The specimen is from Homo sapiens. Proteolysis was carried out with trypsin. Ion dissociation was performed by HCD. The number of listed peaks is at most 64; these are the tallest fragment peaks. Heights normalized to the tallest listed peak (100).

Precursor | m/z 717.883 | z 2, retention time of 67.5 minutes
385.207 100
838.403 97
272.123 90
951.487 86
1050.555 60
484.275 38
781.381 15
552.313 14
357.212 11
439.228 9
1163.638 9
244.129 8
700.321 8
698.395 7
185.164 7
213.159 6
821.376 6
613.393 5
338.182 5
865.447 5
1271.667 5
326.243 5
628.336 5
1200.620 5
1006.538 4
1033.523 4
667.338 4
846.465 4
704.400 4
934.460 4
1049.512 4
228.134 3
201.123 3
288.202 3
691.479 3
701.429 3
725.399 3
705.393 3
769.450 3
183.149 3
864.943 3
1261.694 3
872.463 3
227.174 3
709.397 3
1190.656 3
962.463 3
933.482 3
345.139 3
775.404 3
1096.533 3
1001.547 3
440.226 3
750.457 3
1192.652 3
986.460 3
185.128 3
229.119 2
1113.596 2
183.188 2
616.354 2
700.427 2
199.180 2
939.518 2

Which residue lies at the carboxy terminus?
R = arginine.

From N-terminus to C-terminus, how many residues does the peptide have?
Residues: 12.

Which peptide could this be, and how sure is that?
1. (carb)-DIIVIGNDITYR (0.99)

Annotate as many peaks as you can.
int IV-CO (185.164) | int II-CO (199.180) | int DI-CO (201.123) | int IV (213.159) | int II (227.174) | int DI (229.119) | a2 (244.129) | b2 (272.123) | int IIV (326.243) | y2 (338.182) | a3 (357.212) | b3 (385.207) | y3 (439.228) | b4 (484.275) | y4 (552.313) | y5 (667.338) | y6 (781.381) | y7-NH3 (821.376) | y7 (838.403) | y8-H2O (933.482) | y8-NH3 (934.460) | y8 (951.487) | y9-NH3 (1033.523) | y9 (1050.555) | y10 (1163.638)

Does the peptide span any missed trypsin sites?
Missed cleavages: none.

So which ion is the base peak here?
Assignment for m/z 385.207: b3, i.e. the first 3 residues (DII), charge 1+.